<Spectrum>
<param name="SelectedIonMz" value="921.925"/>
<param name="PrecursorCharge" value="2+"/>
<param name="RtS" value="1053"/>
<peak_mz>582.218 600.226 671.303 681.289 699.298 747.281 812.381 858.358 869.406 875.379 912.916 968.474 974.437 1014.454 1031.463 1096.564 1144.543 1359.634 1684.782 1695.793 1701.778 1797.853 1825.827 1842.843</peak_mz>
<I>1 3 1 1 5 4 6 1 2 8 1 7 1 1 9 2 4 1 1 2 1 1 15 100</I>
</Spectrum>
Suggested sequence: TGYYDVLGVKPDASDNE
Estimated confidence: very high
Modified residues: none | Calculated mass: 1841.8319 Da | Share of listed intensity explained: 90% | Bonds covered: 8 of 16 | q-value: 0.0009 | Protein: DNaJ domain (Prokaryotic heat shock protein) (dnj-12, O45502) | Protein positions: 5-21 | Organism: Caenorhabditis elegans | Measured neutral mass: 1841.835 Da
Peak identities:
- p, 1842.843
- y_10, 1031.463
- y_8, 875.379
- b_9, 968.474
- b_7, 812.381
- b_6, 699.298
- y_7, 747.281
- y_11, 1144.543
- b_5, 600.226
- b_16, 1695.793
- b_8, 869.406
- b_10, 1096.564
- p-18^2+, 912.916
- y_9, 974.437
- y_8-17, 858.358
- b_6-18, 681.289
- y_15, 1684.782
- b_5-18, 582.218
- y_13-17^2+, 671.303
- y_10-17, 1014.454

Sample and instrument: Taxon: Caenorhabditis elegans. Protease used: Glu-C.